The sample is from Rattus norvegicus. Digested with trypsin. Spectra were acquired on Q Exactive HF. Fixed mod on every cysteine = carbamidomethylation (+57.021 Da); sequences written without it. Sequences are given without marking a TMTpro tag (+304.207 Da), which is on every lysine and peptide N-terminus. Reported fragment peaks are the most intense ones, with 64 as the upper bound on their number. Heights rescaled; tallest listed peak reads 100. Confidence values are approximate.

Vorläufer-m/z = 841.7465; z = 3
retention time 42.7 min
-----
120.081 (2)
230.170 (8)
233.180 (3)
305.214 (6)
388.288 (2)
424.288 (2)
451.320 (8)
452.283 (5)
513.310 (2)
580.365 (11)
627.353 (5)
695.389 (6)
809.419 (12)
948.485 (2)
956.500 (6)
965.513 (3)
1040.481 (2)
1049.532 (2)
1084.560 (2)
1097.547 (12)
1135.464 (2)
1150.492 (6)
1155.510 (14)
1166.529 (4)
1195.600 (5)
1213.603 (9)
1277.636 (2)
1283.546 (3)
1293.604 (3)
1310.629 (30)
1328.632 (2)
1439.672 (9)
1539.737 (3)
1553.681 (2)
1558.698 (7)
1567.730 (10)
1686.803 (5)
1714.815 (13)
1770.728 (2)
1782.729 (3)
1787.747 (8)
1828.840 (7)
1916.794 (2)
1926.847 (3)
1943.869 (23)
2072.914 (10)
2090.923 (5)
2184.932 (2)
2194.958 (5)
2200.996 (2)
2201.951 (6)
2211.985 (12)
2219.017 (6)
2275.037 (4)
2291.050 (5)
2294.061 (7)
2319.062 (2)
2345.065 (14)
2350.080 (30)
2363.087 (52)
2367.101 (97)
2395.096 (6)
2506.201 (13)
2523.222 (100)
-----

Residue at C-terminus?
Lysine (K)

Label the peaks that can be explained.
{"451.32": "y1 +K", "580.37": "y2 +E", "695.39": "y3 +D", "956.50": "y5 +FN", "1084.56": "y6 +Q", "1213.60": "y7 +E", "1328.63": "y8 +D", "452.28": "b1 +F", "809.42": "b4 +QND", "965.51": "b5 +R", "1195.60": "b7 +TE", "1310.63": "b8 +D", "1439.67": "b9 +E", "1567.73": "b10 +Q", "1828.84": "b12 +FN", "1943.87": "b13 +D", "2072.91": "b14 +E", "948.49": "b5-NH3", "1049.53": "b6-NH3", "1293.60": "b8-NH3", "1926.85": "b13-NH3", "424.29": "a1", "1539.74": "a10", "2523.22": "p", "120.08": "Imm-F", "305.21": "intact tag"}

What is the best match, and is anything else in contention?
FQNDRTEDEQFNDEK
Certainty: very strong, 99%
Could also be: none

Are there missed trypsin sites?
1: after R5.

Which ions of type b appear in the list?
b1, b4, b5, b7, b8, b9, b10, b12, b13 and b14.

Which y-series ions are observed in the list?
y1, y2, y3, y5, y6, y7 and y8.

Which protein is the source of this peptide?
Calcium binding protein 39 (Cab39, A0A0G2JZH0), residues 410 to 424.